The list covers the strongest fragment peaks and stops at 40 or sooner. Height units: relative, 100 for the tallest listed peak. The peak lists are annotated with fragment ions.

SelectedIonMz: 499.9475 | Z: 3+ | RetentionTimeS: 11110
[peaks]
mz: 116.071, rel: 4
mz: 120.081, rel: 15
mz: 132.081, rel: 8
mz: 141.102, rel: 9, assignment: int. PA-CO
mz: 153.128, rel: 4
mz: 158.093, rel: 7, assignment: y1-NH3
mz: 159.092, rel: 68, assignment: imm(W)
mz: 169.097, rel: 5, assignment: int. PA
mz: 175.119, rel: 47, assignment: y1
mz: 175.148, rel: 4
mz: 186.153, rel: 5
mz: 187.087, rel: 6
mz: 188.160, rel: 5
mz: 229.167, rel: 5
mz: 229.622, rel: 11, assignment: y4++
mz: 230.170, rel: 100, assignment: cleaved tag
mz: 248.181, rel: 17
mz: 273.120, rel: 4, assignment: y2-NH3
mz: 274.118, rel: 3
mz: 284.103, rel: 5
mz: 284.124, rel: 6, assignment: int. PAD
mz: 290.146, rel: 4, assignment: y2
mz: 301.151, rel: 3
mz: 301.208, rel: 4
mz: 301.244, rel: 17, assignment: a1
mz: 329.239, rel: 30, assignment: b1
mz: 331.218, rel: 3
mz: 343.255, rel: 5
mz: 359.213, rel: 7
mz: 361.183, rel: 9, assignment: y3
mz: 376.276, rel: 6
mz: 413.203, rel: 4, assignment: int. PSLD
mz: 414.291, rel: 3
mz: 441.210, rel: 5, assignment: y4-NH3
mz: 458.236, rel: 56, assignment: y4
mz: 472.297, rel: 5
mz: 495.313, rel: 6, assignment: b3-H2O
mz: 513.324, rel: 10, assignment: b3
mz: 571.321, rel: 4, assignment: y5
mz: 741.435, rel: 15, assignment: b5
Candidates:
#1 [+229.1629]-VPSLDWIPADR - 99%
Modified residues: a TMT 6/10/11-plex tag on the N-terminus
Formula: C66[13C]4H109N16[15N]O19
Theoretical neutral mass: 1496.8190 Da
Precursor error: +1.1 ppm
Matched intensity: 78%

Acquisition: Origin (species): Emiliania huxleyi. Proteins were cut into peptides with trypsin. Fragmentation was carried out by HCD, with Q Exactive HF as the instrument.